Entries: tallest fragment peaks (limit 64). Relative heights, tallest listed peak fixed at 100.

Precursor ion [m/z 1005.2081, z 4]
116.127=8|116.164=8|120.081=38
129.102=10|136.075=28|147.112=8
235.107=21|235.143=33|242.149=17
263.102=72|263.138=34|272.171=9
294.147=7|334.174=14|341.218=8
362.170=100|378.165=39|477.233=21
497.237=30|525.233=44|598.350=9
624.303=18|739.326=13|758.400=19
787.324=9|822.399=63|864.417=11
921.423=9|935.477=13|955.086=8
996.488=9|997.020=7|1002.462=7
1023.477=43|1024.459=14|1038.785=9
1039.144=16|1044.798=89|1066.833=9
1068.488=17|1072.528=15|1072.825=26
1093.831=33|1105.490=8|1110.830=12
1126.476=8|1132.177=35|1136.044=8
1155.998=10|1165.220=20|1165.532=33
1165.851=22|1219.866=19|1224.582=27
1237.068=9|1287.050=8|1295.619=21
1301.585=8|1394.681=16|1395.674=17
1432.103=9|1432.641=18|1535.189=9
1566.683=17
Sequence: FDVYVDFPTANM(+15.99)ESDVDKSDYVGSFTHLPSGVTSM(+15.99)K (90%)
Modifications: oxidation on M12 and oxidation on M35
Formula: C177H261N41O62S2
Theoretical neutral mass: 4016.7972 Da
Precursor mass error: +1.5 ppm
Explained intensity: 65%
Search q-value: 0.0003
Stretches of unproven order: F1-D2, P8-A10, N11-M12, S14-D15, V16-S19, D20-T26, P29-S34
Peak identities:
362.170: b3
1044.798: y29 3+
263.102: b2
822.399: y8
525.233: b4
378.165: internal-DVY
120.081: imm. F
1132.177: y31 3+
263.138: internal-VY
235.143: internal-VY-CO
1093.831: y30 3+
497.237: a4
136.075: imm. Y
477.233: internal-DVYV
235.107: a2
1165.220: y32 3+
758.400: y8-CH4SO
624.303: b5
1566.683: y29 2+
1072.528: y10
334.174: a3
739.326: b6
935.477: y9
129.102: y1-H2O
921.423: y17 2+
1237.068: y23 2+
147.112: y1
1136.044: y21 2+
955.086: y26 3+
1301.585: y24 2+
294.147: y2

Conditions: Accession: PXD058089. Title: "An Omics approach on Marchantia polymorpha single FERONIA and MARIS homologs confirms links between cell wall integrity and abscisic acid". The sample material stems from Marchantia polymorpha. Sample conditions: run type: fraction series; material: thallus with rhizoids; pooled conditions: Tak-1, Tak-2, Mpfer-1, Mpmri-1; extract: strong cation exchange fractionation; fraction: SCX fraction 8. Protease used: trypsin. Data were collected with HCD fragmentation on Q Exactive Plus.